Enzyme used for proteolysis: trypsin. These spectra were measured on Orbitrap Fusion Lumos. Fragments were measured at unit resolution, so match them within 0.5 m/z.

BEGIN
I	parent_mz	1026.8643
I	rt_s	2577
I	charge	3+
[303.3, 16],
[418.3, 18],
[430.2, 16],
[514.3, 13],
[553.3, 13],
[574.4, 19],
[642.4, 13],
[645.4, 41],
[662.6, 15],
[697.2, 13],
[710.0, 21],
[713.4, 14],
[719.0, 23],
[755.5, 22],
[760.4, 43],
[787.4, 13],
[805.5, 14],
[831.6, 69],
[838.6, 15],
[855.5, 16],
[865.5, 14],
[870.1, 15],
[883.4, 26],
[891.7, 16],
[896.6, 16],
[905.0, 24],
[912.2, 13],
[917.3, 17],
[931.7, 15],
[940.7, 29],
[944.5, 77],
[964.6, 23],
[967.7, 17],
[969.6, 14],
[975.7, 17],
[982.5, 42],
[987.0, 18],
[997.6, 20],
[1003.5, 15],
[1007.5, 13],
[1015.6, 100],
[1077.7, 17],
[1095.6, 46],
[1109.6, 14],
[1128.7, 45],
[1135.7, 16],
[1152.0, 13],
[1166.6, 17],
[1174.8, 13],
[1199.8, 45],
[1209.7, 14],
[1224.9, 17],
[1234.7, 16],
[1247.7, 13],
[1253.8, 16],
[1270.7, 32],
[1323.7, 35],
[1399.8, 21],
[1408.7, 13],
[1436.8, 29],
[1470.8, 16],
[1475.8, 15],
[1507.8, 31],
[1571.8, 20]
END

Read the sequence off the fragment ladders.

The 3+ precursor ion, m/z 1026.8643, has neutral mass 3077.571 Da.

In the y series, reading runs from the C-terminus and begins at water plus a proton (19.018):
y? 303.3: +284.3 = tentatively F + H, or H + M(+15.99), or K/Q + R, order unknown
y? 418.3: +115.0 = D
y? 574.4: +156.1 = tentatively R, or G + V, order unknown
y? 645.4: +71.0 = A
y? 760.4: +115.0 = D
y? 831.6: +71.2 = A
y? 944.5: +112.9 = L/I
y? 1015.6: +71.1 = A
y? 1128.7: +113.1 = L/I
y? 1199.8: +71.1 = A
y? 1270.7: +70.9 = A
y? 1399.8: +129.1 = E
y? 1470.8: +71.0 = A
y? 1571.8: +101.0 = T
Remainder from the last y ion to MH+: 1506.8 = residues left unassigned

b ladder, starting at 1.007 for a proton, read from the N-terminus:
b? 430.2: +429.2 = residues left unassigned
b? 642.4: +212.2 = tentatively D + P, or L/I + V, order unknown
b? 755.5: +113.1 = L/I
b? 883.4: +127.9 = K/Q
b? 982.5: +99.1 = V
b? 1095.6: +113.1 = L/I
b? 1209.7: +114.1 = maybe N, or G + G
b? 1323.7: +114.0 = N
b? 1436.8: +113.1 = L/I
b? 1507.8: +71.0 = A

The steps fix [gap 429.2][gap 212.2]L(K/Q)VL[gap 114.1]NLATAEAALALADA[gap 156.1]D[gap 284.3], where a mass stands for residues that they leave open. L = Leu or Ile.

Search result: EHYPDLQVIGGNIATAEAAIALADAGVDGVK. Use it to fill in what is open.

Gap 429.2 -> EHY (429.165)
Gap 212.2 -> PD (212.080)
Gap 114.1 -> GG (114.043)
Gap 156.1 -> GV (156.090)
Gap 284.3 -> GVK (284.185)
Calculated mass 3077.567 Da; observed 3077.571 Da.

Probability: 98%
What each peak is:
y_3	303.3
y_4	418.3
y_6	574.4
y_7	645.4
y_8	760.4
y_9	831.6
y_10	944.5
y_11	1015.6
y_12	1128.7
y_13	1199.8
y_14	1270.7
y_15	1399.8
y_16	1470.8
y_17	1571.8
b_3	430.2
b_5	642.4
b_6	755.5
b_7	883.4
b_8	982.5
b_9	1095.6
b_11	1209.7
b_12	1323.7
b_12++	662.6
b_13	1436.8
b_13++	719.0
b_14	1507.8
b_17++	905.0
b_18++	940.7
y_11-H2O	997.6
b_7-H2O	865.5
b_18-H2O++	931.7